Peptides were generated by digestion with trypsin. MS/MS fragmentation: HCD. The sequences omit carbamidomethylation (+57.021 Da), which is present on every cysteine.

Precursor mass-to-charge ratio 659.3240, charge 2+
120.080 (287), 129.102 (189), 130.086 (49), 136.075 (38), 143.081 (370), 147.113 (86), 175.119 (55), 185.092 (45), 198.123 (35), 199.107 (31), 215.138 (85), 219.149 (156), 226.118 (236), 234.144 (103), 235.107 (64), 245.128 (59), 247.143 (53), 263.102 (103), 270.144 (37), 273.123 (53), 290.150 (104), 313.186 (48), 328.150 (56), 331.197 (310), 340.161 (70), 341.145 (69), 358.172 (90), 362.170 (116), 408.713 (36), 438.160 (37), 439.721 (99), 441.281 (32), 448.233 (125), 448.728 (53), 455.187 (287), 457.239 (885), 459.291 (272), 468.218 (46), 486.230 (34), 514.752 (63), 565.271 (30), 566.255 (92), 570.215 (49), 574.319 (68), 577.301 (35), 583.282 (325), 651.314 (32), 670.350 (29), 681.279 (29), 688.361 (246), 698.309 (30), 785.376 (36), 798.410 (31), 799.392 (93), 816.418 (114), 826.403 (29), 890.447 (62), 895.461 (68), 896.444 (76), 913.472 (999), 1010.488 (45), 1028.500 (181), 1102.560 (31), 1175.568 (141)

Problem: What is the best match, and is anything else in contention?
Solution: [Carbamyl]-VFDPQNDKPSK
Assignment confidence: high

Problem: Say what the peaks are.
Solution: 147.113: y1 +K, 234.144: y2 +S, 331.197: y3 +P, 459.291: y4 +K, 574.319: y5 +D, 688.361: y6 +N, 816.418: y7 +Q, 408.713: y7²⁺, 913.472: y8 +P, 457.239: y8²⁺, 1028.500: y9 +D, 514.752: y9²⁺, 1175.568: y10 +F, 143.081: b1 +[Carbamyl]-V, 290.150: b2 +F, 129.102: y1-H2O, 130.086: y1-NH3, 313.186: y3-H2O, 441.281: y4-H2O, 670.350: y6-H2O, 798.410: y7-H2O, 799.392: y7-NH3, 895.461: y8-H2O, 896.444: y8-NH3, 448.233: y8-H2O²⁺, 448.728: y8-NH3²⁺, 1010.488: y9-H2O, 185.092: internal PS, 198.123: internal PQ-CO, 226.118: internal PQ, 235.107: internal FD-CO, 263.102: internal FD, 340.161: internal PQN, 341.145: internal DPQ, 358.172: internal NDK, 455.187: internal DPQN, 486.230: internal QNDK, 583.282: internal PQNDK, 120.080: immonium F

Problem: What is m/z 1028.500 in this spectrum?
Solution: The signal at m/z 1028.500 corresponds to y9, namely the last 9 residues (DPQNDKPSK), charge 1+.

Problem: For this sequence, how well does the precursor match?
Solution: Error -2.0 ppm vs. calculated m/z 659.3253.

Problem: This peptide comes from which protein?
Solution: Actin-related protein 2/3 complex subunit 3 (ARPC3, O15145), residues 148 to 158.